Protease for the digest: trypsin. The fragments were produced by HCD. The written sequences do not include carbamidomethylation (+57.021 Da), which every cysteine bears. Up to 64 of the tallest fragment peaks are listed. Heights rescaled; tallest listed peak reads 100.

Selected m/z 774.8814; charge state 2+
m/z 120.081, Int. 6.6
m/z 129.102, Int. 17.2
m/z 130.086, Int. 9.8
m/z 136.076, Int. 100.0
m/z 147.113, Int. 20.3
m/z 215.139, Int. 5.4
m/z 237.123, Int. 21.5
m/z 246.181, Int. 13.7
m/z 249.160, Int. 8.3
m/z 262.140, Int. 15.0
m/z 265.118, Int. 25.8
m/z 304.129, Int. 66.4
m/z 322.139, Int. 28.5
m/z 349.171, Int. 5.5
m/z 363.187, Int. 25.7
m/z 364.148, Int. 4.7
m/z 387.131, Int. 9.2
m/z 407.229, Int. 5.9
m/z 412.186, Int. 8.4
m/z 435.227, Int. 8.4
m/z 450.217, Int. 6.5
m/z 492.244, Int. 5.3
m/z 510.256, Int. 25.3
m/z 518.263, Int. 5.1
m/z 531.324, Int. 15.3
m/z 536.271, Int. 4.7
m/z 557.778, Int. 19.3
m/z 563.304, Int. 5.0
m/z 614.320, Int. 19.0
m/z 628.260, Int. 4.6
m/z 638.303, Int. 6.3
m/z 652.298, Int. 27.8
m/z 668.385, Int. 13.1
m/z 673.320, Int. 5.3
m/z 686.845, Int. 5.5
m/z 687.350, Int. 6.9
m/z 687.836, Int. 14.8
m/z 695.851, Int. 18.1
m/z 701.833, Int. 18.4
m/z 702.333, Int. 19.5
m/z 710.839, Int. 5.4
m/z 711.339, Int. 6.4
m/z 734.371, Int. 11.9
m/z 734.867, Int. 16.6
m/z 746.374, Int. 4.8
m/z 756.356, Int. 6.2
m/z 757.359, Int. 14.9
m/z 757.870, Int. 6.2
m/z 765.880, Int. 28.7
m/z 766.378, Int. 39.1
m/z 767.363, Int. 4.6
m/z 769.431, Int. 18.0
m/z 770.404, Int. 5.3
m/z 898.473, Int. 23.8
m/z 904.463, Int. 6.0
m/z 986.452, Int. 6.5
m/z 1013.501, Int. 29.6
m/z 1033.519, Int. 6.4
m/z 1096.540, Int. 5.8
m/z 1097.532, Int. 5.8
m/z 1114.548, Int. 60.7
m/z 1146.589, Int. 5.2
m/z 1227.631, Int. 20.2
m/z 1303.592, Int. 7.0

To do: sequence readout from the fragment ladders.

Neutral precursor mass: 1547.748 Da, from m/z 774.8814 at charge 2+.

y ladder as read from the C-terminus, with water plus a proton (19.018) as the base:
y1 147.113: +128.095 = K
y2 246.181: +99.068 = V
y4 531.324: +285.143 = a gap that could be E + R, or V + W
y5 668.385: +137.061 = H
y6 769.431: +101.046 = T
y7 898.473: +129.042 = E
y8 1013.501: +115.028 = D
y9 1114.548: +101.047 = T
y10 1227.631: +113.083 = L/I
Last y ion to MH+: 321.12 = an open gap

b ions: N-terminus first, starting mass one proton (1.007):
b(n) 322.139: +321.132 = an open gap
b(n) 435.227: +113.088 = L/I
b(n) 536.271: +101.044 = T
b(n) 1303.592: +767.321 = an open gap
The whole peptide (MH+ - H2O) lies 227.15 above the last b ion, matching a gap that could be A + R, or K + V

So far the sequence reads (321.132 Da)LTDETH(285.143 Da)VK, with masses in place of the unread parts. Any L could be I.

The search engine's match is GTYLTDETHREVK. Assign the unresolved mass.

Gap 321.132 -> GTY (321.132)
Gap 285.143 -> RE (285.144)
Total: 1547.758 Da calculated, 1547.748 Da from the precursor.

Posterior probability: 0.90
Peak assignments: 129.102: y1-H2O, 130.086: y1-NH3, 136.076: imm(Y), 147.113: y1, 215.139: int. LT, 237.123: int. TY-CO, 246.181: y2, 265.118: int. TY, 304.129: b3-H2O, 322.139: b3, 407.229: a4, 435.227: b4, 518.263: b5-H2O, 531.324: y4, 536.271: b5, 557.778: y9++, 614.320: y10++, 652.298: b11++, 668.385: y5, 686.845: y11-H2O++, 687.350: y11-H2O++ M+1, 695.851: y11++, 701.833: b12++, 702.333: b12++ M+1, 746.374: y12++, 765.880: p-H2O++, 766.378: p-NH3++, 769.431: y6, 898.473: y7, 1013.501: y8, 1096.540: y9-H2O, 1114.548: y9, 1227.631: y10, 1303.592: b11